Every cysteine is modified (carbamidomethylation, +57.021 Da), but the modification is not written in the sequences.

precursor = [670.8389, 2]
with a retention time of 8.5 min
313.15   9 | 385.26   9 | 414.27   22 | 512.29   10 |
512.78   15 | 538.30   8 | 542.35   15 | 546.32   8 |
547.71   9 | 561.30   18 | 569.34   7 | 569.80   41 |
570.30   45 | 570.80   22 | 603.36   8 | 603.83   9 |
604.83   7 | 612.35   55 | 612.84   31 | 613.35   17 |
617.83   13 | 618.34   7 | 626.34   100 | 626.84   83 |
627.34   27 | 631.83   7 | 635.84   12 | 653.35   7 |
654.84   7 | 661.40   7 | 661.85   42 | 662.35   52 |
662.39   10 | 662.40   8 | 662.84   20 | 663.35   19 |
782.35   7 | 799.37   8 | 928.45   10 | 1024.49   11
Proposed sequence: DGKIKHEDTNLA (more likely than not, 75%); DGKLKHEDTNLA (less likely, 20%)
Precursor neutral mass: 1339.663 Da
Matched peaks for the first candidate:
313.15   9 none | 385.26   9 none | 414.27   22 b4 | 512.29   10 none |
512.78   15 b9^2 | 538.30   8 none | 542.35   15 b5 | 546.32   8 none |
547.71   9 none | 561.30   18 none | 569.34   7 none | 569.80   41 b10^2 |
570.30   45 none | 570.80   22 none | 603.36   8 none | 603.83   9 none |
604.83   7 none | 612.35   55 none | 612.84   31 none | 613.35   17 none |
617.83   13 none | 618.34   7 none | 626.34   100 b11^2 | 626.84   83 none |
627.34   27 none | 631.83   7 none | 635.84   12 none | 653.35   7 none |
654.84   7 none | 661.40   7 b6-18 | 661.85   42 parent-18^2 | 662.35   52 y6 |
662.39   10 none | 662.40   8 none | 662.84   20 none | 663.35   19 none |
782.35   7 y7-17 | 799.37   8 y7 | 928.45   10 none | 1024.49   11 b9

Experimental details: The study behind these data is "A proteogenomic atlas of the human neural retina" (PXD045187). The sample was prepared from Homo sapiens. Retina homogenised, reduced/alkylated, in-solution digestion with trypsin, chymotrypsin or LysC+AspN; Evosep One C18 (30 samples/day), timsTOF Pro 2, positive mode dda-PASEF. The sample: material: neural retina; clinical group: healthy (no visual impairment). Peptides were generated by digestion with chymotrypsin. Spectrometer: timsTOF Pro 2. Fragments were measured at unit resolution, so match them within 0.5 m/z.